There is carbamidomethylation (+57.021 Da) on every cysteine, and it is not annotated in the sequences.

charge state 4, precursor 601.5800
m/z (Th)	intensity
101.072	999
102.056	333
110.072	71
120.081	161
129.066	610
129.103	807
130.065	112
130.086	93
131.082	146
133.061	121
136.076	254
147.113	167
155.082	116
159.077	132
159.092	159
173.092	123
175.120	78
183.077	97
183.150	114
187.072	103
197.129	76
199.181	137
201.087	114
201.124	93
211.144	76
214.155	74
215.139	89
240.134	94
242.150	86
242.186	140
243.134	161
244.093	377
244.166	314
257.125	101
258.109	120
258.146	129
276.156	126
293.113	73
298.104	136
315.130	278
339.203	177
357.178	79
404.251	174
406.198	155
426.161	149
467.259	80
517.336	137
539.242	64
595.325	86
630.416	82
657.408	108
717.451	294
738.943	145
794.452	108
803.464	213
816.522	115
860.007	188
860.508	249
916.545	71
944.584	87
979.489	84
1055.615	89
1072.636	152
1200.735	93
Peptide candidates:
- GAEADQIIEYLKQQVSLLKEK [0.90]
Modifications: none
Formula: C107H179N27O35
Monoisotopic mass: 2402.3057 Da
Bonds covered: 17 of 20
Precursor neutral mass: 2402.291 Da
Order not shown by the fragments: G1-A2, A4-Q6
Labelled peaks:
a(2)	101.072
y(1)-H2O	129.103
b(2)	129.066
DQ internal	244.093
immonium E	102.056
y(6)	717.451
ADQ internal	315.130
immonium Y	136.076
y(14)++ isotope	860.508
y(13)++	803.464
y(14)++	860.007
y(3)	404.251
y(1)	147.113
IE internal	243.134
IEY internal	406.198
y(9)	1072.636
b(5)-H2O	426.161
y(12)++	738.943
LK internal	242.186
y(4)	517.336
AD-CO internal	159.077
y(2)-H2O	258.146
y(2)	276.156
AE-CO internal	173.092
b(3)	258.109
y(7)	816.522
AE internal	201.087
y(13)-H2O++	794.452
y(11)++	657.408
AD internal	187.072
QQ internal	257.125
AE-H2O internal	183.077
y(1)-NH3	130.086
SL internal	201.124
y(10)	1200.735
y(9)-NH3	1055.615
IE-CO internal	215.139
y(8)	944.584
QI internal	242.150
y(5)	630.416
DQI internal	357.178
QI-CO internal	214.155
EY internal	293.113
y(15)++	916.545

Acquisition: Biological source: Homo sapiens. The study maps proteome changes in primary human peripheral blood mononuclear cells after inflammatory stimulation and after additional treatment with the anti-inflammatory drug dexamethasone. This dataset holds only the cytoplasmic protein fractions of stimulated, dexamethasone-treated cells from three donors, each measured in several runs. Recorded for this sample: material: peripheral blood mononuclear cells; treatment: inflammatory stimulation plus dexamethasone; extract: cytoplasmic proteins. Digestion enzyme: trypsin. For these spectra the fragmentation method was HCD.